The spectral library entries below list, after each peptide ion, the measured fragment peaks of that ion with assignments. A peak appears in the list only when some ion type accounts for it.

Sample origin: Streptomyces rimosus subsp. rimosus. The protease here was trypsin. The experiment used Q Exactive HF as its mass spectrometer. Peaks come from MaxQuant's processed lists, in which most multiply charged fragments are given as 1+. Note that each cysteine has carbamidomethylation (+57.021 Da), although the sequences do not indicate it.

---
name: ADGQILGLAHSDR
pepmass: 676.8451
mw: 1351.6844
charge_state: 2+
peakList:
  101.07: 13  # imm(Q)
  110.07: 61  # imm(H)
  158.09: 11  # y1-NH3
  159.08: 12  # a2
  175.12: 76  # y1
  187.07: 15  # b2
  242.15: 12  # int GLA
  301.12: 12  # int DGQ
  354.14: 16  # b4-H2O
  372.15: 27  # b4
  491.28: 12  # y9++
  514.24: 14  # y4
  585.28: 28  # y5
  698.35: 11  # y6
  755.38: 90  # y7
  868.47: 100  # y8
  981.55: 19  # y9
Reliability: 0.90

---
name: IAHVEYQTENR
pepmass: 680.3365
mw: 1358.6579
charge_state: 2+
peakList:
  110.07: 71  # imm(H)
  112.09: 2  # imm(R-NH3)
  136.08: 17  # imm(Y)
  157.13: 5  # a2
  158.09: 2  # y1-NH3
  175.12: 12  # y1
  181.11: 2  # int AH-CO
  185.13: 2  # b2
  209.10: 18  # int AH
  209.14: 24  # int HV-CO
  237.14: 20  # int HV
  272.14: 3  # y2-NH3
  289.16: 15  # y2
  304.18: 6  # b3-H2O
  308.17: 7  # int AHV
  322.19: 71  # b3
  348.17: 6  # int HVE-H2O
  366.18: 4  # int HVE
  393.26: 5  # a4
  418.21: 2  # y3
  421.26: 10  # b4
  437.22: 4  # int AHVE
  519.25: 7  # y4
  550.30: 5  # b5
  647.31: 10  # y5
  810.38: 36  # y6
  921.41: 6  # y7-H2O
  922.39: 5  # y7-NH3
  939.42: 100  # y7
  1021.47: 3  # y8-NH3
  1038.49: 87  # y8
  1157.53: 6  # y9-H2O
  1175.55: 75  # y9
  1246.59: 15  # y10
Reliability: 0.99

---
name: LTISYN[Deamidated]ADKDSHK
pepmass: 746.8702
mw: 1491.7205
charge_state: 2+
peakList:
  110.07: 25  # imm(H)
  129.10: 68  # y1-H2O
  130.09: 11  # y1-NH3
  136.08: 38  # imm(Y)
  147.11: 54  # y1
  187.14: 54  # a2
  197.13: 46  # b2-H2O
  215.14: 77  # b2
  284.17: 15  # y2
  310.21: 32  # b3-H2O
  371.20: 31  # y3
  397.25: 11  # b4-H2O
  486.24: 22  # y4
  614.33: 31  # y5
  690.33: 10  # y12++
  800.39: 36  # y7
  897.41: 11  # y8-H2O
  915.42: 76  # y8
  1060.48: 12  # y9-H2O
  1078.48: 15  # y9
  1122.54: 8  # b10
  1147.50: 12  # y10-H2O
  1165.51: 100  # y10
  1278.60: 18  # y11
Reliability: 0.99